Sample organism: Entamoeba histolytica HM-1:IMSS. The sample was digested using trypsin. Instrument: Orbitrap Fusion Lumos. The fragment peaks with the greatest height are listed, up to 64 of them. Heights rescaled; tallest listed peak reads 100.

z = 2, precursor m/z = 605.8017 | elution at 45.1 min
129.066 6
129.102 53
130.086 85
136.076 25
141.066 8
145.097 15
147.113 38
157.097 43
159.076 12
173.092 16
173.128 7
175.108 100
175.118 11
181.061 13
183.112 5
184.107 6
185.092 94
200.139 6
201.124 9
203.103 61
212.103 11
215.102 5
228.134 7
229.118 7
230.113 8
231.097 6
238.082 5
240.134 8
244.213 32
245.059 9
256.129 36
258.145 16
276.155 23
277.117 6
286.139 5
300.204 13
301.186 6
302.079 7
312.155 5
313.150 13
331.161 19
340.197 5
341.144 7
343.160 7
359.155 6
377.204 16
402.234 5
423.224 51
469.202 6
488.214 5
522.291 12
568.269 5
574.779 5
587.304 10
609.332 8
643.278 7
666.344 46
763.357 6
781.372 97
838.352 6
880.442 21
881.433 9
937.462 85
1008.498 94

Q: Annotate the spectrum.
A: y1+ +K at 147.11; y2+ +E at 276.16; y3+ +F at 423.22; y4+ +V at 522.29; y6+ +GS at 666.34; y7+ +D at 781.37; y8+ +V at 880.44; y9+ +G at 937.46; y10+ +A at 1008.50; b2+ +TT at 203.10; b4+ +AG at 331.16; y1-H2O+ at 129.10; y1-NH3+ at 130.09; y2-H2O+ at 258.15; y7-H2O+ at 763.36; b2-H2O+ at 185.09; b3-H2O+ at 256.13; b4-H2O+ at 313.15; a2+ at 175.11; internal AG at 129.07; internal TA-CO at 145.10; internal GV at 157.10; internal TA at 173.09; internal TAG-H2O at 212.10; internal VD at 215.10; internal AGV at 228.13; internal TAG at 230.11; internal FE at 277.12; internal AGVD at 343.16; internal VDGS at 359.16

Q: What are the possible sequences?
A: TTAGVDGSVFEK, 0.99

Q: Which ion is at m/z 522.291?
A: Identity of m/z 522.291: y4+ - the last 4 residues (VFEK), charge 1+.